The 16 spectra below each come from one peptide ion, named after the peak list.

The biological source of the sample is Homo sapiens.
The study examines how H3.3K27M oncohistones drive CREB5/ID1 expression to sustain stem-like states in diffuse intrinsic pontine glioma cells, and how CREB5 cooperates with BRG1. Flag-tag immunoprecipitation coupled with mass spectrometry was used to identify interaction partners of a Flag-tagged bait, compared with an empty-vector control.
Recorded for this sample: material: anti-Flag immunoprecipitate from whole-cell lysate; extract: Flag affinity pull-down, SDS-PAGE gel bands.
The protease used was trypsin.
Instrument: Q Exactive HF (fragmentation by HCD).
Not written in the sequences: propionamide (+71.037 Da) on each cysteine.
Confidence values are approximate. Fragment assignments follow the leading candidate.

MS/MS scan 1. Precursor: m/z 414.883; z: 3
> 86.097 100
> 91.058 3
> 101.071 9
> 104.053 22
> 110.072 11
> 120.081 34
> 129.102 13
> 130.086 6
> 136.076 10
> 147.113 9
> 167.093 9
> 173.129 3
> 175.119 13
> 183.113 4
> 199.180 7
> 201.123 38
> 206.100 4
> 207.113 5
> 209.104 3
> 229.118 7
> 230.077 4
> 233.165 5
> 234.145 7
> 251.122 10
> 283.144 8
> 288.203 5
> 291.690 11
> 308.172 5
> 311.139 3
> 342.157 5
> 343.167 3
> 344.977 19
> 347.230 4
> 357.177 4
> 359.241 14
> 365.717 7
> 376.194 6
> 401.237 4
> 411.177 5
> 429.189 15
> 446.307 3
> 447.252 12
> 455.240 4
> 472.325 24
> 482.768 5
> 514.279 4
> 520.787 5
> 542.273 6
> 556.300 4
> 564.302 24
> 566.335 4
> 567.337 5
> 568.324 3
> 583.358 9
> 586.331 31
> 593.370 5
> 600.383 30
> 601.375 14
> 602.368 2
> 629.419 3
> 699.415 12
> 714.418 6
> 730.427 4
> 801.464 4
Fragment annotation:
ion	m/z
y1 +K	147.113
y2 +S	234.145
y3 +L	347.230
y5 +FV	593.370
y6 +H	730.427
y6++	365.717
y7 +A	801.464
y7++	401.237
y8++ +Y	482.768
y9++ +F	556.300
y1-H2O	129.102
y1-NH3	130.086
a2	251.122
internal AHFV	455.240
immonium L/I	86.097
immonium M	104.053
immonium H	110.072
immonium F	120.081
immonium Y	136.076
Top candidate: MFYAHFVLSK
Conf.: 99%
Mods: none
Taxon: Homo sapiens

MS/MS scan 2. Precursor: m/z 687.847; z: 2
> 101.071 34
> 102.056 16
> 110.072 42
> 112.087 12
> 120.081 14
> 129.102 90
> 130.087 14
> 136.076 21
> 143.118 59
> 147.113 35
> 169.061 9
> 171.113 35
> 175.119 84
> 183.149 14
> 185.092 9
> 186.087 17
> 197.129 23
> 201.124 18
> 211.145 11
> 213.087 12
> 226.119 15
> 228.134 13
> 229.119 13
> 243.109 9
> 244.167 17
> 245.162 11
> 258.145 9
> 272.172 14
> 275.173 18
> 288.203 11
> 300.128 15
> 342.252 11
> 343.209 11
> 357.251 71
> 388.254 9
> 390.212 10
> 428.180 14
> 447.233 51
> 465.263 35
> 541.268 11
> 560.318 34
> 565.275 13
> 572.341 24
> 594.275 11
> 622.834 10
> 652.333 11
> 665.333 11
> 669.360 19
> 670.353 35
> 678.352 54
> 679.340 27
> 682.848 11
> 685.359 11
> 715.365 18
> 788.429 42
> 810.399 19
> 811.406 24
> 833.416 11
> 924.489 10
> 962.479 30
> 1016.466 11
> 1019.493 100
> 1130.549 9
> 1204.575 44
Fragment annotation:
ion	m/z
y1 +R	175.119
y3 +SQ	390.212
y4 +G	447.233
y5 +I	560.318
y7 +VE	788.429
y8 +C	962.479
y9 +G	1019.493
y11 +GQ	1204.575
y12++ +V	652.333
b2 +AV	171.113
b3 +G	228.134
y10-H2O++	565.275
y11-NH3++	594.275
a2	143.118
prec-NH3++	679.340
internal GQG	243.109
internal IGS	258.145
immonium Q	101.071
immonium E	102.056
immonium R-NH3	112.087
Top candidate: AVGQGCVEIGSQR
Conf.: 99%
Mods: only the fixed ones
Taxon: Homo sapiens

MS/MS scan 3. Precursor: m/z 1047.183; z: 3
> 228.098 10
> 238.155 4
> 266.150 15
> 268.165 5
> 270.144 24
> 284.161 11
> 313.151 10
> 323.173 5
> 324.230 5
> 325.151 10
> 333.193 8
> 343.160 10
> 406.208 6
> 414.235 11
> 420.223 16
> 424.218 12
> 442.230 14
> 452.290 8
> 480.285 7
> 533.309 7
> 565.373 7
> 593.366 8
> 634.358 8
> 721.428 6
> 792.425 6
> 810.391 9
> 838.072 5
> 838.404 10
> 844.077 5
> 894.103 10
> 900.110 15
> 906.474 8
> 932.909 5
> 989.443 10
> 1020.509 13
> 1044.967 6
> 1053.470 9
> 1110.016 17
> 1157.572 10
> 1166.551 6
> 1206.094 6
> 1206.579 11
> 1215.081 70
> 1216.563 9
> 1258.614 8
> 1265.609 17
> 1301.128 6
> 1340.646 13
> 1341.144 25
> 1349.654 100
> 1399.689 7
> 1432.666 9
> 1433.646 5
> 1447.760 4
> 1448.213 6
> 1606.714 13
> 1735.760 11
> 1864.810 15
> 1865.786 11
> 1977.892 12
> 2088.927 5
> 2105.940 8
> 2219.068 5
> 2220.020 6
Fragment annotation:
ion	m/z
y2 +WK	333.193
y3 +S	420.223
y4 +L	533.309
y5 +T	634.358
y7 +SA	792.425
y8 +N	906.474
y9 +N	1020.509
y10 +H	1157.572
y11 +T	1258.614
y12 +C	1432.666
y13 +C	1606.714
y14 +E	1735.760
y15 +E	1864.810
y15++	932.909
y16 +L	1977.892
y16++	989.443
y17 +Q	2105.940
y17++	1053.470
y18++ +L	1110.016
y19++ +I	1166.551
y20++ +P	1215.081
y21++ +T	1265.609
y22++ +A	1301.128
y23++ +P	1349.654
b4	343.160
b5 +V	442.230
y17-NH3	2088.927
y17-NH3++	1044.967
y20-H2O++	1206.094
y20-NH3++	1206.579
y23-H2O++	1340.646
y23-NH3++	1341.144
b3-H2O	228.098
b4-H2O	325.151
b5-H2O	424.218
a5	414.235
internal SPV-H2O	266.150
internal VPA	268.165
internal PAT	270.144
internal SPV	284.161
internal PIL	324.230
internal PILQ	452.290
internal PATPI	480.285
internal PILQL	565.373
internal PATPIL	593.366
Top candidate: ASSPVPATPILQLEECCTHNNSATLSWK
Conf.: 99%
Mods: only the fixed ones
Taxon: Homo sapiens

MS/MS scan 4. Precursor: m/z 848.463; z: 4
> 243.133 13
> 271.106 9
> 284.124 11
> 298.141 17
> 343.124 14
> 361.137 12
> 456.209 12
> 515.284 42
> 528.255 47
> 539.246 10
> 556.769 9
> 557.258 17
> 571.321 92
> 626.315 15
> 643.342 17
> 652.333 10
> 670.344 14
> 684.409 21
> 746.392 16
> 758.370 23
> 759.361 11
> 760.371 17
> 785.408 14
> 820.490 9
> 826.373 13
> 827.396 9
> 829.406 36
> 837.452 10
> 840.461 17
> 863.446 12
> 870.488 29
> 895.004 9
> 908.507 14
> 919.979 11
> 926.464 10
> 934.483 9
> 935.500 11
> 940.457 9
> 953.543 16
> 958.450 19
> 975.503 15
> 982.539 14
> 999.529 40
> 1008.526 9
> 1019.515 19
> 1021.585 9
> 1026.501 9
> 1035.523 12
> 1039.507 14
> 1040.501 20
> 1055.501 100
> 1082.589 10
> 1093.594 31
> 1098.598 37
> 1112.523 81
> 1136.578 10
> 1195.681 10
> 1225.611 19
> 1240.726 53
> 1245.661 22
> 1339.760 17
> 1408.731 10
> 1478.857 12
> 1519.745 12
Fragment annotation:
ion	m/z
y5	515.284
y6 +Q	643.342
y7 +D	758.370
y8 +A	829.406
y9 +E	958.450
y10 +P	1055.501
y10++	528.255
y11 +G	1112.523
y11++	556.769
y12 +L	1225.611
y18++	934.483
b4	361.137
b12	1240.726
y6-NH3	626.315
b4-H2O	343.124
b5-H2O	456.209
b6-H2O	557.258
b7-H2O	670.344
internal LE	243.133
internal PEG	284.124
internal PEA	298.141
Top candidate: DSGTLTLGLLLRPEGLTSVLELGPEADQPEAAK
Conf.: 90%
Mods: none
Taxon: Homo sapiens

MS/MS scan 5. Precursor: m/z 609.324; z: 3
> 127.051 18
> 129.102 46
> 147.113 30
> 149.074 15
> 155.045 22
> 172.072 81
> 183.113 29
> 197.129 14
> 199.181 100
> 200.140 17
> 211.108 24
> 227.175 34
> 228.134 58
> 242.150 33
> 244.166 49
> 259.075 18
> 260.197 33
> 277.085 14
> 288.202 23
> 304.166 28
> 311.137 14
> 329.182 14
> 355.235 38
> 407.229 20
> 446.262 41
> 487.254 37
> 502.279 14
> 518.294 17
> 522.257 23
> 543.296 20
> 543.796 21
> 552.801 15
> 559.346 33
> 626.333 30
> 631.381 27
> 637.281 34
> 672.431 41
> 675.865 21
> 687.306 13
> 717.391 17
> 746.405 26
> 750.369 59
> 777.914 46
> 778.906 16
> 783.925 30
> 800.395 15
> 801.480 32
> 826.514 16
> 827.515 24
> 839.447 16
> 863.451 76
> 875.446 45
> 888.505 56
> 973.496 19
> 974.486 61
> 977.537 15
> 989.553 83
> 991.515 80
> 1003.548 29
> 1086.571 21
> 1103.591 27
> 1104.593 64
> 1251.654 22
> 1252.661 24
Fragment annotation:
ion	m/z
y2 +IR	288.202
y4 +TE	518.294
y5 +L	631.381
y6 +D	746.405
y7 +E	875.446
y8 +K	1003.548
y8++	502.279
y9 +T	1104.593
y9++	552.801
y10 +F	1251.654
y10++	626.333
y11++ +V	675.865
y13++ +GF	777.914
b2 +GN	172.072
y9-H2O	1086.571
y9-H2O++	543.796
b2-NH3	155.045
b4-NH3	311.137
internal VGF	304.166
y10 isotope	1252.661
Top candidate: GNVGFVFTKEDLTEIR picked at isotope +1
Conf.: 90%
Mods: none

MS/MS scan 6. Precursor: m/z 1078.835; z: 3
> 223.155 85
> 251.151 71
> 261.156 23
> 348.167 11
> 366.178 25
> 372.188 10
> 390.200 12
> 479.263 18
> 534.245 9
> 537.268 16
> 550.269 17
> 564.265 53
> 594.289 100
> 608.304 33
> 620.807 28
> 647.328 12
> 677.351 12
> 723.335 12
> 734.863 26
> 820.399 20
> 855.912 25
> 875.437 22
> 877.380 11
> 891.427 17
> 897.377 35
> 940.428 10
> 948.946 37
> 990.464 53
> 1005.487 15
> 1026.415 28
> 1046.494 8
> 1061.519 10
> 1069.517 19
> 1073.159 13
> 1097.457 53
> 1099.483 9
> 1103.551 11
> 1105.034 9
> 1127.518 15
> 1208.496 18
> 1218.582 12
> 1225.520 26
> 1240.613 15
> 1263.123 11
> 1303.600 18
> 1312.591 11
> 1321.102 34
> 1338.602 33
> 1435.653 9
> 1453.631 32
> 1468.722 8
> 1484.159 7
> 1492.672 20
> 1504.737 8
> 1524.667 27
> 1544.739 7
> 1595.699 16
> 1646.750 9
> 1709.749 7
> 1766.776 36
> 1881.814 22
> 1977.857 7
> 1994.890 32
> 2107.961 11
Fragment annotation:
ion	m/z
y2 +NK	261.156
y3 +E	390.200
y4 +F	537.268
y5 +A	608.304
y6 +D	723.335
y7 +C	897.377
y8 +E	1026.415
y9 +A	1097.457
y10 +Q	1225.520
y11 +L	1338.602
y12 +D	1453.631
y13 +A	1524.667
y14 +A	1595.699
y15 +N	1709.749
y16 +G	1766.776
y18 +LD	1994.890
y19 +I	2107.961
y24++	1321.102
y27++ +DID	1492.672
b2 +HI	251.151
b3 +D	366.178
b4 +I	479.263
b5 +D	594.289
b9	990.464
b10 +H	1127.518
b10++	564.265
b11 +I	1240.613
b11++	620.807
b12++ +L	677.351
b13 +D	1468.722
b13++	734.863
b15++ +GN	820.399
b16++ +A	855.912
b17++ +A	891.427
b18++ +D	948.946
b19++ +L	1005.487
b20++ +Q	1069.517
b21++ +A	1105.034
y3-H2O	372.188
y10-NH3	1208.496
y18-NH3	1977.857
y24-NH3++	1312.591
y27-NH3++	1484.159
b3-H2O	348.167
b18-NH3++	940.428
a2	223.155
prec-NH3+++	1073.159
internal PNNAH	534.245
internal PNNAHI	647.328
Top candidate: HIDIDPNNAHILDGNAADLQAECDAFENK
Conf.: 99%
Mods: only the fixed ones
Taxon: Homo sapiens

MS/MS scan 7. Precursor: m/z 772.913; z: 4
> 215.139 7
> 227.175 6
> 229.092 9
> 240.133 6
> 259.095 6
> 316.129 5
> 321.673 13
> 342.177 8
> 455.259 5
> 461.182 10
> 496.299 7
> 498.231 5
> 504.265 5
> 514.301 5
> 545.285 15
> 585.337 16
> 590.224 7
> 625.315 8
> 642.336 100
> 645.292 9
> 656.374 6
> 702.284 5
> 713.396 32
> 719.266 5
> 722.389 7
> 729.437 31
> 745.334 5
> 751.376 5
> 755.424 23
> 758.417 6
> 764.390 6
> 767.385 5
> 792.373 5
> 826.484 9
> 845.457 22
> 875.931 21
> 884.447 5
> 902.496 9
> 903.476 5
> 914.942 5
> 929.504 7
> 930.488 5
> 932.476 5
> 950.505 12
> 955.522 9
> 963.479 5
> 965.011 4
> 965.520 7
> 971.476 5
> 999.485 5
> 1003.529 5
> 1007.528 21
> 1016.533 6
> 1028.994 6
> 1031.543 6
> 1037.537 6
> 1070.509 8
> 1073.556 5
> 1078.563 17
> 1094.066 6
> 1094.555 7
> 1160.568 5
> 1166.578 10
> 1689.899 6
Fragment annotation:
ion	m/z
y4	545.285
y5 +P	642.336
y5++	321.673
y6 +L	755.424
y7 +F	902.496
y8 +N	1016.533
y9 +G	1073.556
b13++	722.389
b15 +VF	1689.899
b15++	845.457
b17++ +PA	929.504
b18++ +A	965.011
b21++ +SGN	1094.066
y5-NH3	625.315
internal PAA	240.133
internal PAASGN	498.231
b18++ isotope	965.520
Top candidate: GTKPFKPLEQLM(ox)GVFPAASGNFLPPSWR
Conf.: 90%
Mods: oxidation on M12
Taxon: Homo sapiens

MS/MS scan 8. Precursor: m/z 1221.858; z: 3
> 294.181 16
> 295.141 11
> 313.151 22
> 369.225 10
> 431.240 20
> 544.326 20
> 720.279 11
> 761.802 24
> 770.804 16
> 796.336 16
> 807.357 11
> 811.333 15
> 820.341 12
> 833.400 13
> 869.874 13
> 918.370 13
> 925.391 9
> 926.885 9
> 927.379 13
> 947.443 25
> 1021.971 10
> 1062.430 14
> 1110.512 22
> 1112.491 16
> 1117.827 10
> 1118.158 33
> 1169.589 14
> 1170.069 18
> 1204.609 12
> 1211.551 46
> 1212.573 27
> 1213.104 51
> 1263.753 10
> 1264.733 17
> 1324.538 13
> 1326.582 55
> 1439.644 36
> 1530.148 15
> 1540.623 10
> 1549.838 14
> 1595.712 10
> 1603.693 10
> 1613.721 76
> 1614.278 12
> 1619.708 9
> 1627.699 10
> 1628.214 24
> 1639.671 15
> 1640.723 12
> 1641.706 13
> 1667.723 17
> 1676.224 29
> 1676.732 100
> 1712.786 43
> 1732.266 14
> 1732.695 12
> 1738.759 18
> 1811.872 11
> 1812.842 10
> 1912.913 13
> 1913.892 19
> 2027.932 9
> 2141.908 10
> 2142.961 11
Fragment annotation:
ion	m/z
y2 +FK	294.181
y3 +H	431.240
y4 +L	544.326
y6 +CD	833.400
y7 +N	947.443
y8 +Y	1110.512
y9 +T	1211.551
y10 +D	1326.582
y11 +L	1439.644
y12 +C	1613.721
y12++	807.357
y13 +V	1712.786
y14 +V	1811.872
y15 +T	1912.913
y16 +D	2027.932
y17 +D	2142.961
y26++	1627.699
y27++ +P	1676.224
y27+++	1117.827
b3 +SPQ	313.151
b16++	926.885
y12-H2O	1595.712
y27-NH3++	1667.723
b3-H2O	295.141
b16-NH3++	918.370
b28-H2O++	1676.732
b16++ isotope	927.379
y27+++ isotope	1118.158
y26++ isotope	1628.214
Top candidate: SPQPPVEEEDEHFDDTVVCLDTYNCDLHFK
Conf.: 90%
Mods: only the fixed ones
Taxon: Homo sapiens

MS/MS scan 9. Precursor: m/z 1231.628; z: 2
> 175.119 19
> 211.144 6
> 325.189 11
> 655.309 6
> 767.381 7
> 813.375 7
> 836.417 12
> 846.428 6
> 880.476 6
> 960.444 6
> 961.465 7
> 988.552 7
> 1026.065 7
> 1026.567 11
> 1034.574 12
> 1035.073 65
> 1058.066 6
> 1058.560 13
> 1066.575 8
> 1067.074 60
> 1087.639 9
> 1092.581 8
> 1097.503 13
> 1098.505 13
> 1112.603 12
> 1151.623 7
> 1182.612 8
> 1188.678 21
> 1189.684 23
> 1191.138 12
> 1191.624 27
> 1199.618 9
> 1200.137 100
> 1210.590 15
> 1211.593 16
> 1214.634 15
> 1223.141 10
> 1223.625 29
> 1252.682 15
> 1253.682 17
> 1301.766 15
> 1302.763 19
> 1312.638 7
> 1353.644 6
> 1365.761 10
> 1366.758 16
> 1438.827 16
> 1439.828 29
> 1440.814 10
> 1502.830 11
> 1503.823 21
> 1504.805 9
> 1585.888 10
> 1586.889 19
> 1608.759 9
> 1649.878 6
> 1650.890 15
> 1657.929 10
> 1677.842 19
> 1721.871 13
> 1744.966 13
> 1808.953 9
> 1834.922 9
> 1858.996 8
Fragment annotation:
ion	m/z
y1 +R	175.119
y8	988.552
y9 +Y	1151.623
y10 +T	1252.682
y11 +L	1365.761
y12 +H	1502.830
y13 +F	1649.878
y18++	1066.575
b7	655.309
b9 +SA	813.375
b10 +F	960.444
b11 +H	1097.503
b12 +L	1210.590
y10-CH4SO	1188.678
y11-CH4SO	1301.766
y12-CH4SO	1438.827
y13-CH4SO	1585.888
y18-CH4SO++	1034.574
y18-NH3++	1058.066
y18-NH3++ isotope	1058.560
b11 isotope	1098.505
y10-CH4SO isotope	1189.684
b12 isotope	1211.593
y10 isotope	1253.682
y11-CH4SO isotope	1302.763
y11 isotope	1366.758
y13-CH4SO isotope	1586.889
Top candidate: GSADPLNSAFHLTYNM(ox)VLNLLR
Conf.: 90%
Mods: oxidation on M16
Taxon: Homo sapiens

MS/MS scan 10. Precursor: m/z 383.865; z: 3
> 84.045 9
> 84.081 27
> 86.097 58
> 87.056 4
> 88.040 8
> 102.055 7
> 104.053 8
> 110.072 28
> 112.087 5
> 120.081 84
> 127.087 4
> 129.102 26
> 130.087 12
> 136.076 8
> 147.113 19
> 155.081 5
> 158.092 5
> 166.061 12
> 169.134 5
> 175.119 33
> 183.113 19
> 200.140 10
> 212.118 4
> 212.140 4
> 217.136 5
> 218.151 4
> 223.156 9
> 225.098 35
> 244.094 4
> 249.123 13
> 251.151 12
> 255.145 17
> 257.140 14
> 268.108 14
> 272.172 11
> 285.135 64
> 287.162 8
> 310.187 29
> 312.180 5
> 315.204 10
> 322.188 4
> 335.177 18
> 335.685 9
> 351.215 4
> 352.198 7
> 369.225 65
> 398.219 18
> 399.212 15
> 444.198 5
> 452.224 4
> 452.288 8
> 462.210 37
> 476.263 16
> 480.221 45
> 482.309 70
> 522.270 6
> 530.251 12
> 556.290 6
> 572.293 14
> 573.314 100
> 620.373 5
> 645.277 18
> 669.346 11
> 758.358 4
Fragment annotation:
ion	m/z
y1 +R	175.119
y2 +P	272.172
y4 +GF	476.263
y5 +P	573.314
y5++	287.162
y6++ +P	335.685
b2 +HS	225.098
b5 +PTG	480.221
y1-NH3	158.092
y2-NH3	255.145
y5-NH3	556.290
b5-H2O	462.210
a5	452.224
immonium H	110.072
immonium R-NH3	112.087
immonium F	120.081
Top candidate: HSPTGPPGFPR
Conf.: 99%
Mods: none
Taxon: Homo sapiens

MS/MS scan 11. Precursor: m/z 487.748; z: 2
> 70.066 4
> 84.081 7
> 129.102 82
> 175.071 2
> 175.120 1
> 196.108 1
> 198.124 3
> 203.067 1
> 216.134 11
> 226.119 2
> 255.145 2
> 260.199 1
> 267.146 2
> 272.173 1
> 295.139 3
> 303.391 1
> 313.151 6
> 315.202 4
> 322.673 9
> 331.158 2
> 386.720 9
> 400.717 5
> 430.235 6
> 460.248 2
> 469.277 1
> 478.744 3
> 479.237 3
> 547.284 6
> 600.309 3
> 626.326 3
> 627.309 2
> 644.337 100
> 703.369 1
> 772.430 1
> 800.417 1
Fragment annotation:
ion	m/z
y1 +R	175.120
y2 +P	272.173
y4 +ST	460.248
y5 +S	547.284
y6 +P	644.337
y6++	322.673
y7 +K	772.430
y7++	386.720
y8++ +S	430.235
b2 +DS	203.067
b3 +K	331.158
y2-NH3	255.145
y6-H2O	626.326
y6-NH3	627.309
b3-H2O	313.151
a2	175.071
prec-H2O++	478.744
prec-NH3++	479.237
internal SK-H2O	198.124
internal SK	216.134
immonium P	70.066
immonium K-NH3	84.081
Top candidate: DSKPSSTPR
Conf.: 99%
Mods: none
Taxon: Homo sapiens

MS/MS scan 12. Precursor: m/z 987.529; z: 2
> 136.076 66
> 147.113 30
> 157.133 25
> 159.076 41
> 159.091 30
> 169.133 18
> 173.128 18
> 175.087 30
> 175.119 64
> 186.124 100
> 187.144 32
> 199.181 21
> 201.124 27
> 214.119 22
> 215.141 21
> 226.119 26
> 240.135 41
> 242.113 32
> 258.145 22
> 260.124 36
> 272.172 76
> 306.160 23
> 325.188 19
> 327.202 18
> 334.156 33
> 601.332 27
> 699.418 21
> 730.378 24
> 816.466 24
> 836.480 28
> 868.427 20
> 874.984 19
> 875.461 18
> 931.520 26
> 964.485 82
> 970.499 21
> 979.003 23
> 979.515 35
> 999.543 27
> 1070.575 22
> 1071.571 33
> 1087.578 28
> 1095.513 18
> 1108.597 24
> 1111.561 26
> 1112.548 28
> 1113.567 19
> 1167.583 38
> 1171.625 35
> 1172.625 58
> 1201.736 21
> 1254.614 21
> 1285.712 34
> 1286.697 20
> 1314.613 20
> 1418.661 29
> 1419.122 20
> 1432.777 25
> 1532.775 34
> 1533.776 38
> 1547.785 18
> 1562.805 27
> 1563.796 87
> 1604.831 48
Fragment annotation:
ion	m/z
y1 +R	175.119
y2 +P	272.172
y6	699.418
y7 +H	836.480
y8 +Y	999.543
y9 +A	1070.575
y10 +T	1171.625
b3 +GSL	258.145
b3-H2O	240.135
prec-NH3++	979.003
immonium Y	136.076
Top candidate: GSLLGDFLTAYHGLEKPR
Conf.: 90%
Mods: none
Taxon: Homo sapiens

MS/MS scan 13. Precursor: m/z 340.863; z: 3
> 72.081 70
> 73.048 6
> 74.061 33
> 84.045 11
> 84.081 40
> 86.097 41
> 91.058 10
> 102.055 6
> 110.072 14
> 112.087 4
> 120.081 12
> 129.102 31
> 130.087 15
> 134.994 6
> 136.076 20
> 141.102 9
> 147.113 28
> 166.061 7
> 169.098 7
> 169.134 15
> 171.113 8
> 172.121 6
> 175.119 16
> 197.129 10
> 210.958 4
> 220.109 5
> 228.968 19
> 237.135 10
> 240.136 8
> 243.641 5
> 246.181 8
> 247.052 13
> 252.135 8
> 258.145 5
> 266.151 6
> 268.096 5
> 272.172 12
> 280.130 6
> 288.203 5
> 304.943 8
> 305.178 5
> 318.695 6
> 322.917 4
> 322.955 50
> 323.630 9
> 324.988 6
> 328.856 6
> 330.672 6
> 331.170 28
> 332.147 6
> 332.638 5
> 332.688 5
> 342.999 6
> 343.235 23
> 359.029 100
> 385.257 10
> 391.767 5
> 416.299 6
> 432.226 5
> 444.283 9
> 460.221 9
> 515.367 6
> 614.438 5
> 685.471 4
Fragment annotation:
ion	m/z
y1 +K	147.113
y1++	74.061
y2 +V	246.181
y3 +P	343.235
y3++	172.121
y4 +T	444.283
b2 +EK	258.145
y1-H2O	129.102
y1-NH3	130.087
b2-H2O	240.136
b4-H2O	460.221
b6-H2O++	330.672
a1	102.055
immonium V	72.081
immonium E-H2O	84.045
immonium K-NH3	84.081
immonium Y	136.076
Top candidate: EKGYVTPVK
Conf.: 99%
Mods: none

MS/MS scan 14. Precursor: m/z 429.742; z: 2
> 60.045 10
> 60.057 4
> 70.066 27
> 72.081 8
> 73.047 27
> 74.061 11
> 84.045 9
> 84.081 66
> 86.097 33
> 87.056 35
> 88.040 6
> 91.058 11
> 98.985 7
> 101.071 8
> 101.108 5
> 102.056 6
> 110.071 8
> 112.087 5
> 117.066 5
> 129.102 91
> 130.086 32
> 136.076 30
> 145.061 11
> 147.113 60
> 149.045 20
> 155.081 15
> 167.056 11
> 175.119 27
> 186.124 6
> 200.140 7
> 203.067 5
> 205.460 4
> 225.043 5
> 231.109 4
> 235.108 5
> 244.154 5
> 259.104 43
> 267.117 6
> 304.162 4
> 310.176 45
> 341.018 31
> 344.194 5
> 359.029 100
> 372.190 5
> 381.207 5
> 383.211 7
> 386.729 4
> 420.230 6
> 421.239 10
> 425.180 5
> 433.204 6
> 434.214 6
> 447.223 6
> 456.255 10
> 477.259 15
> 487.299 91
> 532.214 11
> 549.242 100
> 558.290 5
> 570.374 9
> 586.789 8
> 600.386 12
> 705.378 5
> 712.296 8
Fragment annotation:
ion	m/z
y1 +R	175.119
y4 +PSK	487.299
y4++	244.154
y5 +L	600.386
b2 +SG	145.061
b3 +N	259.104
b4 +L	372.190
a1	60.045
a2	117.066
a3	231.109
a4	344.194
immonium P	70.066
immonium K-NH3	84.081
immonium L/I	86.097
immonium N	87.056
immonium K	101.108
immonium R-NH3	112.087
Top candidate: SGNLPSKR
Conf.: 95%
Mods: none
Taxon: Homo sapiens

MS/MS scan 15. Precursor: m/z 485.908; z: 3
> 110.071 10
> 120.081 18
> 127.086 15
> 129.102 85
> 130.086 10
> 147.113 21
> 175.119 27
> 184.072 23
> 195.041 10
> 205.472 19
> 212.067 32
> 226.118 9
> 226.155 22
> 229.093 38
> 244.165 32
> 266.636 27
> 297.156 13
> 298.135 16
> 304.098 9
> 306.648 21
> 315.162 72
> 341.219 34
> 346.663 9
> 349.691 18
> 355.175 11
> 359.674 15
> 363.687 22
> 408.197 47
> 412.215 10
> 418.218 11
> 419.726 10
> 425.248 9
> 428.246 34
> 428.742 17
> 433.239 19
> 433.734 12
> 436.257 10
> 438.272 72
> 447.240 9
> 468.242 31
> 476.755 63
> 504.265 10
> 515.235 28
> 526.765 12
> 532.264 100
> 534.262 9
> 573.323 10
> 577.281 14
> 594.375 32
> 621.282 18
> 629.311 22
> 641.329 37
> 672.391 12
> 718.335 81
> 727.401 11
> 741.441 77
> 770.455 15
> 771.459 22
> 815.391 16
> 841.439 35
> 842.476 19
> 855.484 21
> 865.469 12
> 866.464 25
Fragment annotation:
ion	m/z
y1 +R	175.119
y4 +TEE	534.262
y5 +S	621.282
y6 +P	718.335
y6++	359.674
y7 +P	815.391
y7++	408.197
b7	641.329
b9++ +PP	418.218
Top candidate: TDKPGAAPPSTEER
Conf.: 90%
Mods: none
Taxon: Homo sapiens

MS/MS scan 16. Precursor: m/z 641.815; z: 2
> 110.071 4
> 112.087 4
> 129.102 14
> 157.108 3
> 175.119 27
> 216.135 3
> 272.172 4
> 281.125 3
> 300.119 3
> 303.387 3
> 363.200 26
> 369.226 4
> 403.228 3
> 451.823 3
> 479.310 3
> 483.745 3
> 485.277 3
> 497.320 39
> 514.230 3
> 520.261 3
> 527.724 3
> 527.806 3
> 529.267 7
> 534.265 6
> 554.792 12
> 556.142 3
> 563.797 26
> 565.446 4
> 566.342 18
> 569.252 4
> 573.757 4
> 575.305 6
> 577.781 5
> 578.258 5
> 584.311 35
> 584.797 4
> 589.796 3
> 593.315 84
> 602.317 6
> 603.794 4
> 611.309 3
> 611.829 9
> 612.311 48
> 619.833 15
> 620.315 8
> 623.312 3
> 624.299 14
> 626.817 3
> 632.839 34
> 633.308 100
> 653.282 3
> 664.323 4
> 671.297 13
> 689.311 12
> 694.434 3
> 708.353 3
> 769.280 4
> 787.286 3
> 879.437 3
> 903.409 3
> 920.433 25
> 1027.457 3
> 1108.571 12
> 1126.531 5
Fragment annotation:
ion	m/z
y1 +R	175.119
y3 +TS	363.200
y9	1027.457
y9++	514.230
y10 +V	1126.531
b6	708.353
b8 +PD	920.433
y1-H2O	157.108
b8-NH3	903.409
prec-NH3++	633.308
internal SPD	300.119
immonium H	110.071
immonium R-NH3	112.087
Top candidate: RVHNNSPDTSR
Conf.: 99%
Mods: none
Taxon: Homo sapiens